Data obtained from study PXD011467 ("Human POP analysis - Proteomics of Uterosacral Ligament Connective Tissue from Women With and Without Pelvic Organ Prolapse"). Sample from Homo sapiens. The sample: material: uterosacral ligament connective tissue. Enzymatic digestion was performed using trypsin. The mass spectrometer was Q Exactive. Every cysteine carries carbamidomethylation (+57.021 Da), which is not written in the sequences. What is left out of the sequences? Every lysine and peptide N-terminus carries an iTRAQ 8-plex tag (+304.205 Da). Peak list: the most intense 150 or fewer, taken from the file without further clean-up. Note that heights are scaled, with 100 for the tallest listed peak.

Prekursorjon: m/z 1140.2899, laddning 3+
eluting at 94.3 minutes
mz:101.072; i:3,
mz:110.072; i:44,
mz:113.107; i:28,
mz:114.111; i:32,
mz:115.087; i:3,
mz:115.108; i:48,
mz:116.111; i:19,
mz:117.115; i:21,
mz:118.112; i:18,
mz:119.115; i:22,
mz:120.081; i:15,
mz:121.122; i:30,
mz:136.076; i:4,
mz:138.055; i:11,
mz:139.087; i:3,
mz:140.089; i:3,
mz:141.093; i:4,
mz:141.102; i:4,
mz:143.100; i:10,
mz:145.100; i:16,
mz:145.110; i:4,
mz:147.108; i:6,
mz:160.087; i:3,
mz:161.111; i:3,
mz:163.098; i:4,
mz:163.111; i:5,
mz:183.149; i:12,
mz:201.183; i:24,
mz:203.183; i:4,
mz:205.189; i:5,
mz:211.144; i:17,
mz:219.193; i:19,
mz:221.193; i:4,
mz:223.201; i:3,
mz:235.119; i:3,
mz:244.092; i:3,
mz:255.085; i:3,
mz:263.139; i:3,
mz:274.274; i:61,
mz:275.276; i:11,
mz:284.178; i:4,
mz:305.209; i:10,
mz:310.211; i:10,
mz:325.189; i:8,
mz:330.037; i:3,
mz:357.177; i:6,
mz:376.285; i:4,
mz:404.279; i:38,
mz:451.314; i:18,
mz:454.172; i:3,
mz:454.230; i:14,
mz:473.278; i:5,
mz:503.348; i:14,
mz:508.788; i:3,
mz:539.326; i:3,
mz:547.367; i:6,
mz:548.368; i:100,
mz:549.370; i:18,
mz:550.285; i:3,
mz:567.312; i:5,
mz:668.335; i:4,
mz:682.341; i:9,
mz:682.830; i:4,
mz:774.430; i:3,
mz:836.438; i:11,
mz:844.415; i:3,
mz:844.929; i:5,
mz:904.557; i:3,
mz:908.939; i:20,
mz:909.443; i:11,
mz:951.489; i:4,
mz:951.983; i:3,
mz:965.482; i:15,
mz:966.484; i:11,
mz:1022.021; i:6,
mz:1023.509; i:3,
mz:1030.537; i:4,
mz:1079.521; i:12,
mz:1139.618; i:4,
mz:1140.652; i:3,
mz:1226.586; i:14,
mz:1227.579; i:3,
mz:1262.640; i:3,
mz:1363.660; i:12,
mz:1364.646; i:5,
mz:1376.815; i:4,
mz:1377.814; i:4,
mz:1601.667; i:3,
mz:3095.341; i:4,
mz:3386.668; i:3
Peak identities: 451.314 = y1; 548.368 = y2; 904.557 = y5; 1376.815 = y9; 404.279 = b1; 503.348 = b2; 836.438 = b5; 965.482 = b6; 1079.521 = b7; 1226.586 = b8; 1363.660 = b9; 682.341 = b9^2; 844.415 = b12^2; 908.939 = b13^2; 1022.021 = b15^2; 774.430 = y4-17; 376.285 = a1; 183.149 = int(PL-28); 211.144 = int(PL); 235.119 = int(HP); 244.092 = int(EN); 263.139 = int(VY); 310.211 = int(PLV); 357.177 = int(LNE); 567.312 = int(PLNEL); 101.072 = imm Q; 110.072 = imm H; 136.076 = imm Y; 305.209 = tag ion; 113.107 = tag reporter; 114.111 = tag reporter; 115.108 = tag reporter; 116.111 = tag reporter; 117.115 = tag reporter; 118.112 = tag reporter; 119.115 = tag reporter; 121.122 = tag reporter; 549.370 = y2 iso1; 909.443 = b13^2 iso1; 966.484 = b6 iso1; 1227.579 = b8 iso1; 1377.814 = y9 iso1
ID: VVSMDENFHPLNELIPLVYIQDPK - confident
Chemical formula: C143[13C]14H248N36[15N]2O44S
Theoretical neutral mass: 3417.8468 Da
Explained intensity: 67%
Cleavages seen: 13 of 23
Taxon: Homo sapiens
Residues the ladder does not order: S3-D5, P10-N12, P16-Y19, I20-D22